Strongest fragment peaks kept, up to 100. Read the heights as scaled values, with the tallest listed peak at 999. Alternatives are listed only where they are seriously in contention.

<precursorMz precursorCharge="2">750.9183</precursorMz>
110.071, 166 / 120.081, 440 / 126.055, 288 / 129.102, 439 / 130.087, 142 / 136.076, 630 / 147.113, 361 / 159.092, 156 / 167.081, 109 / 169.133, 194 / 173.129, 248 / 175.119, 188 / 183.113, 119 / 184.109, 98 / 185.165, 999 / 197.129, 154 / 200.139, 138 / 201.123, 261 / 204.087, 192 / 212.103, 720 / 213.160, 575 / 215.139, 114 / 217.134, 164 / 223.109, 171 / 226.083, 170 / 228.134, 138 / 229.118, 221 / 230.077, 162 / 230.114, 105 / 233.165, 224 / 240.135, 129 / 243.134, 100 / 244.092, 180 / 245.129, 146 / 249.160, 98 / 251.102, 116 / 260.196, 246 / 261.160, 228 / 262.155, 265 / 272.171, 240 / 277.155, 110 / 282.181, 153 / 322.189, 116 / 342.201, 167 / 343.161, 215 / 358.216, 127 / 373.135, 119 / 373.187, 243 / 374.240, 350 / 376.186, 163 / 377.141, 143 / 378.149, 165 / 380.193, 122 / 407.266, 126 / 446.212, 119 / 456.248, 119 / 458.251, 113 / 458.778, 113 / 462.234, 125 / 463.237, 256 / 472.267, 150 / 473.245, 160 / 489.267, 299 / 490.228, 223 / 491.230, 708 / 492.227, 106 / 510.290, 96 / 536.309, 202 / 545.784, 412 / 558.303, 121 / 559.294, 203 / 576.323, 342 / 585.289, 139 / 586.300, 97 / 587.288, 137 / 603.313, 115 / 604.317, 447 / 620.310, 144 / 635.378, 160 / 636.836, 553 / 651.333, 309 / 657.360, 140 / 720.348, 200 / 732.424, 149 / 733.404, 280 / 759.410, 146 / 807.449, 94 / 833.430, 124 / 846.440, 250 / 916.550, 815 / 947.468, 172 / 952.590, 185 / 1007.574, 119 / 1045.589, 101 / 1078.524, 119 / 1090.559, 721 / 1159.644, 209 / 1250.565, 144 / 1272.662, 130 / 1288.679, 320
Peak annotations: 147.113 is y1 +K, 260.196 is y2 +L, 407.266 is y3 +F, 536.309 is y4 +E, 635.378 is y5 +V, 916.550 is y8 +PAL, 458.778 is y8++, 1045.589 is y9 +E, 1159.644 is y10 +N, 1288.679 is y11 +E, 213.160 is b2 +IV, 342.201 is b3 +E, 456.248 is b4 +N, 585.289 is b5 +E, 129.102 is y1-H2O, 130.087 is y1-NH3, 185.165 is a2, 282.181 is int PAL, 343.161 is int VEN, 373.135 is int ENE, 376.186 is int VEF, 489.267 is int LVEF, 510.290 is int PALVE, 657.360 is int PALVEF, 120.081 is F immonium
Proposed sequence: IVENEPALVEFLK [99%]
Mods: none
Calculated mass: 1499.8235 Da
Precursor error: -1.0 ppm
Intensity explained: 30%
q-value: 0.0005
Protein match: CHK kinase-like domain-containing protein (PSYICH_LOCUS3043, A0A9P0G4P8)
Protein positions: 210-222
Taxon: Psylliodes chrysocephalus
Observed mass: 1499.822 Da
Stretches of unproven order: I1-V2, P6-L8

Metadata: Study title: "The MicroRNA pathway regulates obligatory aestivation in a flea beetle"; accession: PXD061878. The analysed material came from Psylliodes chrysocephalus. The sample: material: whole body, adult females (pool of 4). The proteins were cleaved with trypsin. The measurements used Q Exactive as the mass spectrometer and HCD for fragmentation.